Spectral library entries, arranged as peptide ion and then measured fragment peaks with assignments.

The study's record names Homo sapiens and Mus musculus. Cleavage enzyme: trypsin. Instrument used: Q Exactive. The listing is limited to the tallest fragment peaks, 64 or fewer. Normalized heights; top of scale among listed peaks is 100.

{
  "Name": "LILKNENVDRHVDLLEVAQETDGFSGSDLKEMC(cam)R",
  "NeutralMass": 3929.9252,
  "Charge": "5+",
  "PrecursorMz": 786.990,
  "peaks": {"344.995": 13, "356.192": 16, "368.992": 16, "371.181": 15, "427.230": 28, "441.297": 21, "466.189": [14, "y3"], "498.267": 27, "516.281": [21, "b13+++"], "544.646": 9, "548.251": [10, "y9++"], "553.977": [25, "b14+++"], "569.304": 27, "570.297": 9, "591.765": [15, "y10++"], "592.008": 14, "595.231": [23, "y4"], "614.933": 13, "634.686": [71, "b16+++"], "640.341": 22, "641.335": 12, "648.827": 13, "665.308": [9, "y11++"], "665.804": [11, "y11++ isotope"], "667.705": [17, "b17+++"], "691.389": [9, "b18+++"], "693.807": [43, "y12++"], "698.346": 9, "716.401": [9, "b12++"], "723.328": [11, "y5"], "741.352": 38, "751.324": [37, "y13++"], "773.921": [31, "b13++"], "781.396": 15, "801.848": [73, "y14++"], "830.465": [50, "b14++"], "836.411": [24, "y6"], "838.434": 15, "857.365": [13, "y15-H2O++"], "864.781": 19, "866.367": [38, "y15++"], "866.870": [48, "y15++ isotope"], "867.355": 21, "887.003": [45, "b15++"], "912.883": 9, "914.984": 13, "921.401": [11, "y16-H2O++"], "921.889": [42, "y16-NH3++"], "923.480": 12, "924.518": 9, "930.393": [24, "y16++"], "943.520": 9, "948.399": 15, "951.529": [100, "b16++"], "965.918": [29, "y17++"], "992.546": [10, "b17-NH3++"], "1001.055": [37, "b17++"], "1036.575": [25, "b18++"], "1065.539": 15, "1074.551": 9, "1095.499": [16, "y9"], "1101.109": 9, "1182.521": [25, "y10"], "1354.736": 14}
}
Match probability: 99%

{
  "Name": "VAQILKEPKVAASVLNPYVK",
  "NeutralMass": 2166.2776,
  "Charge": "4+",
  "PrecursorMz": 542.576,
  "peaks": {"169.133": 4, "171.112": [8, "b2"], "175.118": 9, "178.035": 5, "178.052": 3, "183.112": 5, "183.149": 6, "197.128": 6, "200.103": 4, "210.025": 7, "226.118": 4, "228.134": 5, "229.118": 3, "233.128": 4, "235.118": 4, "240.132": 6, "246.181": [6, "y2"], "261.123": 10, "288.202": 4, "294.146": 7, "299.170": [18, "b3"], "329.714": 5, "337.149": 4, "360.191": 4, "375.164": 4, "397.727": 4, "401.287": 7, "409.244": [4, "y3"], "412.254": [5, "b4"], "443.770": 3, "457.922": 6, "467.260": 4, "506.296": [23, "y4"], "523.019": 4, "525.336": [3, "b5"], "528.946": 9, "530.330": 19, "531.296": [12, "y10++"], "531.629": 15, "536.973": 65, "537.304": 100, "563.315": 4, "572.322": [6, "y11-NH3++"], "588.315": 6, "596.300": 7, "620.339": [15, "y5"], "628.863": 11, "637.854": 3, "658.422": 18, "686.379": 16, "692.910": 9, "707.339": 4, "724.364": 6, "728.886": 7, "733.419": [7, "y6"], "749.932": 4, "782.471": [6, "b7"], "787.466": 17, "792.916": 9, "842.474": 4, "886.532": 6, "924.546": 5, "1028.558": 4, "1175.623": 4}
}
Match probability: 99%

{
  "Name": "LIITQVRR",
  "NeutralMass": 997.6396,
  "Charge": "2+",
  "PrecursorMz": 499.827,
  "peaks": {"70.066": 43, "71.086": 4, "72.081": [14, "imm(V)"], "74.061": [5, "imm(T)"], "84.045": [6, "imm(Q-NH3)"], "84.081": 20, "86.097": [100, "imm(L/I)"], "87.055": 4, "101.071": [3, "imm(Q)"], "102.055": 3, "110.071": 14, "112.087": [13, "imm(R-NH3)"], "115.086": 4, "116.071": 3, "120.080": 8, "129.066": 3, "129.102": 44, "130.086": 5, "133.985": 7, "136.076": 8, "141.102": 5, "147.113": 6, "157.109": [5, "y1-H2O"], "158.093": [5, "y1-NH3"], "173.128": 14, "175.119": [68, "y1"], "199.180": [57, "a2"], "205.915": 3, "212.103": 8, "215.139": [3, "internal IT"], "216.098": 4, "227.175": [36, "b2"], "272.171": 5, "297.192": 11, "313.187": 4, "325.186": 13, "330.201": [4, "y5++"], "342.213": 6, "369.224": 5, "385.218": 5, "386.743": [24, "y6++"], "439.269": 7, "443.284": [10, "y7++"], "465.246": 5, "472.246": 3, "477.818": 7, "481.286": 7, "482.270": 31, "485.284": [5, "internal TQVR"], "490.820": [5, "parent-H2O++"], "491.318": [9, "parent-NH3++"], "541.320": [5, "y4-NH3"], "556.824": 4, "558.344": [4, "y4"], "598.366": 4, "607.826": 3, "642.367": [14, "y5-NH3"], "659.393": [13, "y5"], "687.378": 7, "730.447": 3, "755.453": [25, "y6-NH3"], "772.478": [15, "y6"], "824.536": [7, "b7"], "842.542": 6}
}
Match probability: 99%

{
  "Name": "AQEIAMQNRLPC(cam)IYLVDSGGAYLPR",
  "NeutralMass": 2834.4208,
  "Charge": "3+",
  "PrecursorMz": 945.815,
  "peaks": {"200.103": [39, "b2"], "210.025": 100, "215.138": 9, "249.158": [10, "internal IY-CO"], "255.145": [10, "y2-NH3"], "258.090": [16, "internal PC(cam)"], "272.171": [26, "y2"], "277.155": [11, "internal IY"], "329.145": [49, "b3"], "371.176": [21, "internal LPC(cam)"], "442.229": [15, "b4"], "533.304": 14, "534.238": [12, "internal PC(cam)IY"], "676.376": [15, "y6"], "703.406": 17, "706.840": [14, "b12++"], "717.875": 11, "733.402": [33, "y7"], "763.381": [15, "b13++"], "818.432": 18, "820.429": [74, "y8"], "845.423": 15, "882.429": 9, "917.451": [9, "y9-H2O"], "928.475": 10, "935.458": [100, "y9"], "936.993": 10, "937.454": 10, "942.674": 9, "1032.538": [14, "y18++"], "1033.528": 17, "1034.522": [75, "y10"], "1038.516": 10, "1042.502": [24, "b9"], "1076.557": 11, "1092.808": 10, "1096.594": 11, "1097.062": 13, "1104.559": 9, "1110.538": 10, "1112.060": 10, "1112.560": 16, "1115.567": 11, "1124.603": 14, "1147.613": [41, "y11"], "1149.591": 10, "1155.595": [49, "b10"], "1162.088": [19, "y20++"], "1162.598": [31, "y20++ isotope"], "1192.928": 10, "1197.601": [34, "y21++"], "1198.103": [60, "y21++ isotope"], "1204.181": 17, "1213.591": 10, "1247.607": 9, "1254.141": [11, "y22++"], "1254.665": 31, "1310.664": [43, "y12"], "1318.670": [23, "y23++"], "1360.679": 10, "1525.771": [14, "b13"], "1680.843": [10, "y15"], "1681.846": [12, "y15 isotope"], "1691.930": 10}
}
Match probability: 99%

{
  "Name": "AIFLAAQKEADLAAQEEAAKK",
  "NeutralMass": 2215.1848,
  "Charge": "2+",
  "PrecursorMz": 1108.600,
  "peaks": {"157.133": [13, "a2"], "178.053": 10, "185.128": [19, "b2"], "200.103": [8, "internal AQ"], "200.139": [10, "internal AK"], "210.005": 6, "210.025": 100, "212.020": 12, "256.165": [8, "internal LAA"], "257.160": [6, "internal QK"], "261.159": [9, "internal IF"], "271.140": [6, "internal AAQ"], "275.207": [24, "y2"], "332.196": [71, "b3"], "346.242": [16, "y3"], "403.233": [23, "internal FLAA"], "417.281": [27, "y4"], "445.279": [25, "b4"], "474.272": 18, "488.321": [8, "a5"], "516.319": [31, "b5"], "546.321": [7, "y5"], "587.356": [25, "b6"], "671.869": [6, "b13++"], "675.364": [10, "y6"], "715.411": [11, "b7"], "756.387": 7, "803.420": [8, "y7"], "815.426": [8, "y15++"], "850.941": [13, "y16++"], "874.455": [17, "y8"], "886.473": [16, "y17++"], "906.991": 7, "943.001": [11, "y18++"], "945.502": [19, "y9"], "972.549": [18, "b9"], "1016.539": [13, "y19++"], "1017.039": [23, "y19++ isotope"], "1043.582": [7, "b10"], "1044.572": 17, "1045.055": 11, "1058.580": [35, "y10"], "1099.586": [15, "parent-H2O++"], "1100.089": [27, "parent-NH3++"], "1158.607": [24, "b11"], "1173.607": [18, "y11"], "1174.592": 8, "1244.651": [32, "y12"], "1271.689": [7, "b12"], "1342.731": [11, "b13"], "1355.661": [10, "y13-H2O"], "1373.690": [41, "y13"], "1413.768": [7, "b14"], "1414.768": [8, "b14 isotope"], "1501.784": [37, "y14"], "1503.760": 8, "1541.867": 6, "1612.825": [11, "y15-NH3"], "1629.865": [18, "y15"], "1630.845": 14, "1700.885": [27, "y16"], "1771.900": [20, "y17"], "1800.896": 6, "1941.998": [8, "b19"]}
}
Match probability: 99%